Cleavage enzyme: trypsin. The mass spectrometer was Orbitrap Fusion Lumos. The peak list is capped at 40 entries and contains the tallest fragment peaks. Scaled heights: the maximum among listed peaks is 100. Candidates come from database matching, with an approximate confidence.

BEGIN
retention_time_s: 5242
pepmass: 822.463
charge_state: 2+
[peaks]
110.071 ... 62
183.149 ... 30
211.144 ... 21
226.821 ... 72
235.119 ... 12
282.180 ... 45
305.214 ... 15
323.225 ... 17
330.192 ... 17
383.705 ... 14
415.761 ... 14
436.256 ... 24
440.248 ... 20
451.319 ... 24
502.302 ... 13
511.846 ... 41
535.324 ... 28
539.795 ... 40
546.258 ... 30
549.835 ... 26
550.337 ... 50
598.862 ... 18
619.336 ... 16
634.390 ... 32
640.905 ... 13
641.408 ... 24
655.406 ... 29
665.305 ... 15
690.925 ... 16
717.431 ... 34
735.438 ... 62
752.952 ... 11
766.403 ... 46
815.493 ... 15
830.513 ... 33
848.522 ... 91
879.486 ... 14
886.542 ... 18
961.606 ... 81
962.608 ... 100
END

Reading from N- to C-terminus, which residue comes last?
It is aspartate (D).

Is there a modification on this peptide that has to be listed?
Yes. To be listed: a TMTpro tag on the N-terminus.

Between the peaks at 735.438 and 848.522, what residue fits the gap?
Here the gap is 113.084, a match for leucine or isoleucine (L/I) with its residue mass of 113.084.

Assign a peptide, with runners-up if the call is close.
(tmtpro)-MVVTLIHPIAMD (99%)

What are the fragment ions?
110.071 is Imm-H | 183.149 is PI-CO internal | 211.144 is PI internal | 235.119 is HP internal | 282.180 is PIA internal | 305.214 is tag ion | 436.256 is b_1 | 535.324 is b_2 | 546.258 is y_5 | 549.835 is b_7(2+) | 634.390 is b_3 | 665.305 is y_6-H2O | 717.431 is b_4-H2O | 735.438 is b_4 | 830.513 is b_5-H2O | 848.522 is b_5 | 961.606 is b_6

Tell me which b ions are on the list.
b1, b2, b3, b4, b5, b6 and b7.

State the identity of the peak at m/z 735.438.
The identity of the m/z 735.438 peak is b_4: the first 4 residues (MVVT), charge 1+.